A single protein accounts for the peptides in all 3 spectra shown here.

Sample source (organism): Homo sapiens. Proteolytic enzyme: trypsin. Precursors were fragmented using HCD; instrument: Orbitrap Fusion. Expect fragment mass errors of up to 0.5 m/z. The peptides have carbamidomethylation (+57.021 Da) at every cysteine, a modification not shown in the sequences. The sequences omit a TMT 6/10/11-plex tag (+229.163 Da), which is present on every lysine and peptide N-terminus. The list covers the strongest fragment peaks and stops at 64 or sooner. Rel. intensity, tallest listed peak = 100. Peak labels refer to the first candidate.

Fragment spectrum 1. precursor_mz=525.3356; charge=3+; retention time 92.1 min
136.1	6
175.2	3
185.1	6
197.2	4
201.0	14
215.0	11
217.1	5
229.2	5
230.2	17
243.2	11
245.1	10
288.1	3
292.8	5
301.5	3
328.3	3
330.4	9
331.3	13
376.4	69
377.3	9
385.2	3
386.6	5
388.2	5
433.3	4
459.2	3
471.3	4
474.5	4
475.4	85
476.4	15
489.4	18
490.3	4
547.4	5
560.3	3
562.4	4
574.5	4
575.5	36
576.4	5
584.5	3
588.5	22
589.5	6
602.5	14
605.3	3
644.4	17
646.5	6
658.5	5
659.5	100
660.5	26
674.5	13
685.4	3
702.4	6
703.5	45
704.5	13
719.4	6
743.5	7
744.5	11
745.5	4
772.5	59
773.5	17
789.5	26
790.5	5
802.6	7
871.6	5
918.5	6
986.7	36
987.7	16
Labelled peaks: 376.4: y1 | 475.4: y2 | 588.5: y3 | 703.5: y4 | 802.6: y5 | 388.2: b2 | 489.4: b3 | 602.5: b4 | 659.5: b5 | 330.4: b5^2 | 772.5: b6 | 871.6: b7 | 986.7: b8 | 471.3: b3-18 | 584.5: b4-18 | 574.5: a4 | 377.3: y1 isotope | 476.4: y2 isotope | 490.3: b3 isotope | 589.5: y3 isotope | 660.5: b5 isotope | 704.5: y4 isotope | 773.5: b6 isotope | 987.7: b8 isotope
Top hit: SATLGLVDIVK
Est. probability: 0.99

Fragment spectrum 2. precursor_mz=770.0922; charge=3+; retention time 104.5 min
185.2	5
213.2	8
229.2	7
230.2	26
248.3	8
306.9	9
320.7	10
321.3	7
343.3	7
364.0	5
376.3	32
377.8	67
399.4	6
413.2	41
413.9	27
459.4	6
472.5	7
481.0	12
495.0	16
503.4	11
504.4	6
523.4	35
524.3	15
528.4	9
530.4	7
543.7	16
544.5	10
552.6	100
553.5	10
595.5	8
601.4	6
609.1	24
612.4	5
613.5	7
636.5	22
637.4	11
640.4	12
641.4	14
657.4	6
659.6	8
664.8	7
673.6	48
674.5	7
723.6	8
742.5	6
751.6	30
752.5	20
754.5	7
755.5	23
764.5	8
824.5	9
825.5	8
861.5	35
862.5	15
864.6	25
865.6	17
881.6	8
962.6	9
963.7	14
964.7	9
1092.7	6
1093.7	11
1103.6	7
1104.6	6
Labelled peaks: 376.3: y1 | 523.4: y2 | 636.5: y3 | 751.6: y4 | 864.6: y5 | 963.7: y6 | 1092.7: y7 | 742.5: y10^2 | 503.4: b3 | 640.4: b4 | 320.7: b4^2 | 754.5: b5 | 377.8: b5^2 | 825.5: b6 | 413.2: b6^2 | 495.0: b7^2 | 1103.6: b8 | 552.6: b8^2 | 609.1: b9^2 | 673.6: b10^2 | 612.4: a4 | 764.5: prec-18^3 | 524.3: y2 isotope | 637.4: y3 isotope | 865.6: y5 isotope | 964.7: y6 isotope
Top hit: ATTHNAYDLEVIDIFK
Est. probability: 0.99

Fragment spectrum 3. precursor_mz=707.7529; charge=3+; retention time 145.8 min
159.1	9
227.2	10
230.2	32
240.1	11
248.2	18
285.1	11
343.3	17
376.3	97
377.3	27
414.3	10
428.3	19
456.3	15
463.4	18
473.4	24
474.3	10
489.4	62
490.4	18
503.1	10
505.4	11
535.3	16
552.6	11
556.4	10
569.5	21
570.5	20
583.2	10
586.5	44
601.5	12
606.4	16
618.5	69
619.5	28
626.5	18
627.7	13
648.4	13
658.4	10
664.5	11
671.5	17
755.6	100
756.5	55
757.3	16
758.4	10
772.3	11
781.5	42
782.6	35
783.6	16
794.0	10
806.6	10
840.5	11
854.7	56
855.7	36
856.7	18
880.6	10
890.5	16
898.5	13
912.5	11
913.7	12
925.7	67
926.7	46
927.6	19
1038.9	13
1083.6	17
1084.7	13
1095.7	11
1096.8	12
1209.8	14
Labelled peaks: 376.3: y1 | 489.4: y2 | 618.5: y3 | 781.5: y4 | 912.5: y5 | 1083.6: y7 | 343.3: b1 | 456.3: b2 | 569.5: b3 | 626.5: b4 | 755.6: b5 | 854.7: b6 | 925.7: b7 | 463.4: b7^2 | 1038.9: b8 | 1095.7: b9 | 1209.8: b10 | 377.3: y1 isotope | 490.4: y2 isotope | 619.5: y3 isotope | 756.5: b5 isotope | 855.7: b6 isotope | 926.7: b7 isotope | 1084.7: y7 isotope
Top hit: ILLGEVALGNMYELK
Est. probability: 0.99

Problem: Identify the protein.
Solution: Poly [ADP-ribose] polymerase 1 (PARP1, P09874).

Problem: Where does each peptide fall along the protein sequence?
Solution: SATLGLVDIVK (554-564), ATTHNAYDLEVIDIFK (823-838), ILLGEVALGNMYELK (919-933).

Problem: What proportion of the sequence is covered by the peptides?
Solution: Coverage = 42/1014 residues = 4%.